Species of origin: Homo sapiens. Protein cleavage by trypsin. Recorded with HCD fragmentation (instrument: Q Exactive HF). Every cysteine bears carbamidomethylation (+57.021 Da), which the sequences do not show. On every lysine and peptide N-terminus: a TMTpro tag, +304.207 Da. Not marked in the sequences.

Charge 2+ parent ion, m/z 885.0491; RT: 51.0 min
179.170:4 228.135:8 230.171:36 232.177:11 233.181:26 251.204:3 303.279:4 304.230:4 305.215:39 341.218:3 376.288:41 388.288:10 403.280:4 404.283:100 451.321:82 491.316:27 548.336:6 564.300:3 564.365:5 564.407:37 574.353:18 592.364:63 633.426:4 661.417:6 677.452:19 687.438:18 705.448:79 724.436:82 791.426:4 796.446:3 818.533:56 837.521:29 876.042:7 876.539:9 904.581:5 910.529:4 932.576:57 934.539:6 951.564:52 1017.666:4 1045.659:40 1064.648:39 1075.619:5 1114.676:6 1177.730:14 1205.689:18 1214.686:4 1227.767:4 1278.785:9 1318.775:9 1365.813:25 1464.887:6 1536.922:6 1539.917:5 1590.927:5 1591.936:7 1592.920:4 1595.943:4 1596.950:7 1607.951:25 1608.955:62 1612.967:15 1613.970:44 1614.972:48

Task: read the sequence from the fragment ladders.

Precursor at m/z 885.0491 and 2+, hence neutral mass 1768.084 Da.

y ions read from the C-terminal end; the starting point is water plus a proton (19.018):
y1 451.321: +432.303 = K(+304.21)
y2 564.407: +113.086 = L/I
y3 724.436: +160.029 = C(+57.02)
y4 837.521: +113.085 = L/I
y5 951.564: +114.043 = N
y6 1064.648: +113.084 = L/I
y7 1177.730: +113.082 = L/I
y8 1278.785: +101.055 = T
y9 1365.813: +87.028 = S
The last y ion falls 403.28 short of MH+, which corresponds to V with the terminal +304.21

The b ions, taken from the N-terminus, build up from a proton (1.007):
b1 404.283: +403.276 = V with the terminal +304.21
b2 491.316: +87.033 = S
b3 592.364: +101.048 = T
b4 705.448: +113.084 = L/I
b5 818.533: +113.085 = L/I
b6 932.576: +114.043 = N
b7 1045.659: +113.083 = L/I
b8 1205.689: +160.030 = C(+57.02)
b9 1318.775: +113.086 = L/I
Gap from the last b ion to MH+ - H2O: 432.31 = K(+304.21)

VSTIINICLK is the matched peptide, and its calculated mass is 1768.078 Da. The mass differences alone cannot distinguish L from I.

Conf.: confident
Labelled peaks:
| m/z | ion |
|---|---|
| 404.283 | b1 |
| 451.321 | y1 |
| 724.436 | y3 |
| 705.448 | b4 |
| 592.364 | b3 |
| 932.576 | b6 |
| 818.533 | b5 |
| 951.564 | y5 |
| 376.288 | a1 |
| 1045.659 | b7 |
| 305.215 | intact tag |
| 1064.648 | y6 |
| 564.407 | y2 |
| 837.521 | y4 |
| 491.316 | b2 |
| 1365.813 | y9 |
| 677.452 | a4 |
| 1205.689 | b8 |
| 574.353 | b3-18 |
| 687.438 | b4-18 |
| 1177.730 | y7 |
| 1318.775 | b9 |
| 1278.785 | y8 |
| 876.539 | prec-17(2+) |
| 228.135 | internal-IN |
| 876.042 | prec-18(2+) |
| 934.539 | y5-17 |
| 564.365 | a3 |
| 904.581 | a6 |
| 1017.666 | a7 |
| 341.218 | internal-IIN |